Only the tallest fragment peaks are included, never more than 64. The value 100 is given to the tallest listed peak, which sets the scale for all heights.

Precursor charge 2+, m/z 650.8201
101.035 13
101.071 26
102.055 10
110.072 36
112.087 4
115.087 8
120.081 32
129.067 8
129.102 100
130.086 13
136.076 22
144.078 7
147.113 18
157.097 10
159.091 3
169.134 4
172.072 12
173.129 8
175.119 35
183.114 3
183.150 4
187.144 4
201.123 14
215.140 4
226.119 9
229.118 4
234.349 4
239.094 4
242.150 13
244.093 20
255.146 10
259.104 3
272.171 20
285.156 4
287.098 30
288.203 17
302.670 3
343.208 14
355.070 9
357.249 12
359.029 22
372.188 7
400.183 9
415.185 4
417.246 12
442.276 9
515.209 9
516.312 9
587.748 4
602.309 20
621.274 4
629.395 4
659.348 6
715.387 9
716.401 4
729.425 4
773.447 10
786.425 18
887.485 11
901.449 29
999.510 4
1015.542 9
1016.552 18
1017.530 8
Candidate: [+43.0058]-GADIDALC[+57.0215]VAPR
Chance of being right: 99%
PTMs: carbamylation on the N-terminus and carbamidomethylation on C8; Monoisotopic mass: 1299.6241 Da; Mass error: +1.2 ppm; Intensity explained: 32%; Bonds covered: 11 of 11; Neutral mass: 1299.626 Da; Order taken from the database: none
Labelled peaks: 101.035: b1 | 112.087: imm(R-NH3) | 144.078: a2 | 172.072: b2 | 175.119: y1 | 255.146: y2-NH3 | 259.104: a3 | 272.171: y2 | 287.098: b3 | 343.208: y3 | 372.188: a4 | 400.183: b4 | 415.185: ADID internal | 442.276: y4 | 515.209: b5 | 602.309: y5 | 715.387: y6 | 786.425: y7 | 901.449: y8

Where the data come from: The sample originates from Homo sapiens. Recorded for this sample: material: lung tissue; clinical group: lung squamous cell carcinoma tumor; method: label-free LC-MS/MS, Q Exactive, basic reversed-phase fractionation; fraction: bRPLC fraction 08. enzyme=trypsin. Method used for fragmentation: HCD.